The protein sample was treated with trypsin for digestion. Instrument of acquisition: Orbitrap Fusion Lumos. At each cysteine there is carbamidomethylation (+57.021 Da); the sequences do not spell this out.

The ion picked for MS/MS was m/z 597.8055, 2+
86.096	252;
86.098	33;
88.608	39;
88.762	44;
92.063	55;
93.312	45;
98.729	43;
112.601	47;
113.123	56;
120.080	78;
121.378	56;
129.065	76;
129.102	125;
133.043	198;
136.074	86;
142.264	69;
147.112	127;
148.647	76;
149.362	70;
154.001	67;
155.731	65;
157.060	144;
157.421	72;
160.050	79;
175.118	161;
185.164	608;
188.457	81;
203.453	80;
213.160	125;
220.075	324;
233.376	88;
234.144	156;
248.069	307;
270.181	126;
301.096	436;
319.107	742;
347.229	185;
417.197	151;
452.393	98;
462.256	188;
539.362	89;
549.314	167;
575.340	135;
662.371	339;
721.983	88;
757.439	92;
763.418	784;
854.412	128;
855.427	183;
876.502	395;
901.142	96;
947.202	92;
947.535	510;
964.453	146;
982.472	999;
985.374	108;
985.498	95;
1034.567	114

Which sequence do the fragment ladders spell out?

Converting the precursor at m/z 597.8055 (2+) to neutral mass gives 1193.596 Da.

y ladder from the C-terminus, baseline water + proton = 19.018:
y1 147.112: +128.094 = K
y2 234.144: +87.032 = S
y3 347.229: +113.085 = L/I
y4 462.256: +115.027 = D
y5 575.340: +113.084 = L/I
y6 662.371: +87.031 = S
y7 763.418: +101.047 = T
y8 876.502: +113.084 = L/I
y9 947.535: +71.033 = A
y10 1034.567: +87.032 = S
Interval from the last y ion to the full peptide (MH+): 160.04 = C(+57.02)

b ions: N-terminus first, starting mass one proton (1.007):
b2 248.069: +247.062 = a gap (could be C(+57.02) + S, in either order)
b3 319.107: +71.038 = A

The matched peptide is CSALTSLDLSK, calculated mass 1193.596 Da. The ladders do not distinguish L from I.

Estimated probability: 0.99
Annotated peaks: 147.11 y1 | 234.14 y2 | 347.23 y3 | 462.26 y4 | 575.34 y5 | 662.37 y6 | 763.42 y7 | 876.50 y8 | 947.54 y9 | 1034.57 y10 | 248.07 b2 | 319.11 b3 | 129.10 y1-H2O | 301.10 b3-H2O | 133.04 a1 | 220.08 a2 | 417.20 internal-TSLD | 86.10 imm. L/I